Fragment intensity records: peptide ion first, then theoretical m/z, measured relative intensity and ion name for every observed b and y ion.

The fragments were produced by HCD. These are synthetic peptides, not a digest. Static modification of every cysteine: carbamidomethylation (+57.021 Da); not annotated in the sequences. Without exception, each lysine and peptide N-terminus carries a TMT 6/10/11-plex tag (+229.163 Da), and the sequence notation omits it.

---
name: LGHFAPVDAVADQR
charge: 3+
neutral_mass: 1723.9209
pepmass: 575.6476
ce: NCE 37
mass: [1041.532, 970.495, 873.442, 774.374, 755.440, 684.403, 659.347, 588.310, 569.316, 537.335, 533.798, 489.242, 485.751, 476.284, 426.750, 418.204, 400.276, 378.224, 343.254, 342.705, 303.178, 269.171, 175.119]
rel: [4, 36, 17, 43, 26, 31, 30, 10, 2, 100, 9, 12, 4, 1, 3, 3, 25, 24, 5, 32, 78, 44, 8]
ion: ["y10", "y9", "y8", "y7", "b5", "b4", "y6", "y5", "b9 2+", "b3", "b8 2+", "y4", "y9 2+", "b7 2+", "b6 2+", "y3", "b2", "b5 2+", "b1", "b4 2+", "y2", "b3 2+", "y1"]

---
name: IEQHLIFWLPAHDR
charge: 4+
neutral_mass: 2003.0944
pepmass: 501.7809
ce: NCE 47
mass: [894.458, 850.498, 737.414, 708.379, 600.355, 595.295, 498.242, 482.295, 472.297, 427.205, 425.753, 369.211, 343.254, 298.151, 290.146, 249.625, 214.106, 175.119]
rel: [1, 3, 24, 2, 70, 35, 17, 6, 21, 12, 33, 100, 7, 5, 7, 1, 6, 32]
ion: ["y7", "b5", "b4", "y6", "b3", "y5", "y4", "b6 2+", "b2", "y3", "b5 2+", "b4 2+", "b1", "y5 2+", "y2", "y4 2+", "y3 2+", "y1"]

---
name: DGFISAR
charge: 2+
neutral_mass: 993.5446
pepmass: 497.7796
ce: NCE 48
mass: [749.403, 662.371, 650.362, 593.341, 549.287, 446.272, 402.219, 345.197, 333.188, 246.156, 175.119]
rel: [6, 18, 47, 3, 100, 8, 59, 24, 10, 11, 80]
ion: ["b5", "b4", "y6", "y5", "b3", "y4", "b2", "b1", "y3", "y2", "y1"]

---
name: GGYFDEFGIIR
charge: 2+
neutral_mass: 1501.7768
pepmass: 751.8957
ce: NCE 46
mass: [1216.600, 1102.504, 1045.483, 996.515, 898.414, 849.446, 769.372, 734.420, 654.345, 605.377, 507.276, 458.309, 401.287, 344.213, 288.203, 287.192, 175.119]
rel: [2, 14, 11, 1, 45, 3, 90, 23, 20, 21, 39, 7, 4, 23, 12, 15, 100]
ion: ["y10", "b8", "b7", "y8", "b6", "y7", "b5", "y6", "b4", "y5", "b3", "y4", "y3", "b2", "y2", "b1", "y1"]

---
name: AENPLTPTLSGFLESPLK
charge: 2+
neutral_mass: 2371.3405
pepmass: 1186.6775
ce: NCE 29
mass: [1997.079, 1943.105, 1829.062, 1786.943, 1732.009, 1699.910, 1618.925, 1570.868, 1517.878, 1457.784, 1420.825, 1319.777, 1310.715, 1253.694, 1206.693, 1166.662, 1119.661, 1062.640, 1053.578, 1036.578, 972.056, 915.571, 915.035, 855.477, 802.487, 759.442, 754.430, 673.445, 641.346, 586.413, 544.293, 489.360, 430.250, 376.276, 301.207]
rel: [5, 5, 23, 13, 2, 12, 19, 5, 98, 6, 2, 5, 2, 7, 18, 11, 14, 4, 5, 15, 6, 12, 7, 100, 10, 3, 34, 35, 6, 41, 49, 1, 23, 24, 9]
ion: ["b17", "y16", "y15", "b15", "y14", "b14", "y13", "b13", "y12", "b12", "y11", "y10", "b11", "b10", "y9", "b9", "y8", "y7", "b8", "y17 2+", "y16 2+", "y6", "y15 2+", "b6", "y5", "y12 2+", "b5", "y4", "b4", "y3", "b3", "y2", "b2", "y1", "b1"]

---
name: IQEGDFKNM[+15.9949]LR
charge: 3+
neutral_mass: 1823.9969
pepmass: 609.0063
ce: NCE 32
mass: [825.950, 772.404, 769.408, 741.882, 695.890, 638.869, 613.332, 600.355, 527.307, 343.254, 175.119]
rel: [17, 100, 17, 17, 17, 33, 17, 17, 83, 17, 33]
ion: ["b10 2+", "b5", "b9 2+", "y10 2+", "b8 2+", "b7 2+", "y8 2+", "b3", "y6 2+", "b1", "y1"]

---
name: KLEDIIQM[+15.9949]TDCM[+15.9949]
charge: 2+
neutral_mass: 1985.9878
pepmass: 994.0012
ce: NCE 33
mass: [1661.918, 1445.844, 1298.808, 1170.750, 1057.666, 944.582, 911.478, 831.463, 829.555, 817.253, 773.949, 723.426, 700.512, 649.908, 587.428, 585.879, 542.159, 441.111, 326.084, 166.053]
rel: [3, 3, 43, 70, 62, 100, 12, 54, 17, 5, 12, 29, 11, 95, 25, 56, 16, 20, 79, 26]
ion: ["b10", "b8", "b7", "b6", "b5", "b4", "b11 2+", "b10 2+", "b3", "y6", "b9 2+", "b8 2+", "b2", "b7 2+", "b1", "b6 2+", "y4", "y3", "y2", "y1"]